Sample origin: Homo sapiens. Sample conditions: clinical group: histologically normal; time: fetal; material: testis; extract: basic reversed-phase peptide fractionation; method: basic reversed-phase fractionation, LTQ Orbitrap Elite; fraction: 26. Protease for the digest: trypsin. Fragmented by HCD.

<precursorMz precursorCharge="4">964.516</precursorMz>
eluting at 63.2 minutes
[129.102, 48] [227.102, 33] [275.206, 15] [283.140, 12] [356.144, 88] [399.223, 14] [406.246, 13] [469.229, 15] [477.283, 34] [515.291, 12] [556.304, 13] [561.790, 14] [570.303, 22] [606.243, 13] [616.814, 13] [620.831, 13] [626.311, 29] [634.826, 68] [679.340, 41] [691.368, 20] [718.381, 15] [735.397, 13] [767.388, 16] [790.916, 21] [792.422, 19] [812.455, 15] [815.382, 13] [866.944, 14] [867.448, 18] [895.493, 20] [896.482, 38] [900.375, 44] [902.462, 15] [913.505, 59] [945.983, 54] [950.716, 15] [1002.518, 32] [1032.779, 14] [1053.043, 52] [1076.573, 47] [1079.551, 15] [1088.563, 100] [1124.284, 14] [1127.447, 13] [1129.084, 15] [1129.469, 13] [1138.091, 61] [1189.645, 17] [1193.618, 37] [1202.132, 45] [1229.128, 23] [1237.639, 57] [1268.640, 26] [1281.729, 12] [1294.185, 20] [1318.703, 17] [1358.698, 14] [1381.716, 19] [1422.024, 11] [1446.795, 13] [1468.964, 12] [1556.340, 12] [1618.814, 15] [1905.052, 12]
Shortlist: {"[Carbamyl]-KQSKPVTTPEEIAQVATISANGDKEIGNIISDAMKK": 0.98}
Mods: carbamylation on the N-terminus
Intensity explained: 83%
Bonds covered: 23 of 35
Protein match: 60 kDa heat shock protein, mitochondrial (HSPD1, P10809)
Organism: Homo sapiens
What each peak is: 129.102 y1-H2O, 227.102 internal PE, 275.206 y2, 283.140 b2-NH3, 356.144 internal PEE, 399.223 internal PVTT, 406.246 y3, 469.229 internal PEEI, 477.283 y4, 515.291 b4, 561.790 b10-NH3²⁺, 570.303 b10²⁺, 626.311 b11-NH3²⁺, 634.826 b11²⁺, 679.340 y6, 691.368 b12²⁺, 718.381 b13-NH3²⁺, 790.916 b14²⁺, 792.422 y7, 812.455 b7, 866.944 y16²⁺, 867.448 b16-NH3²⁺, 895.493 b8-H2O, 896.482 b8-NH3, 902.462 y17²⁺, 913.505 b8, 945.983 y18²⁺, 1002.518 y19²⁺, 1053.043 y20²⁺, 1076.573 y10, 1079.551 y21-H2O²⁺, 1088.563 y21²⁺, 1129.084 y22-H2O²⁺, 1138.091 y22²⁺, 1189.645 y11, 1193.618 y23-NH3²⁺, 1202.132 y23²⁺, 1229.128 y24-NH3²⁺, 1237.639 y24²⁺, 1268.640 b11, 1294.185 y25²⁺, 1318.703 y12, 1358.698 y26²⁺, 1381.716 b12, 1446.795 y13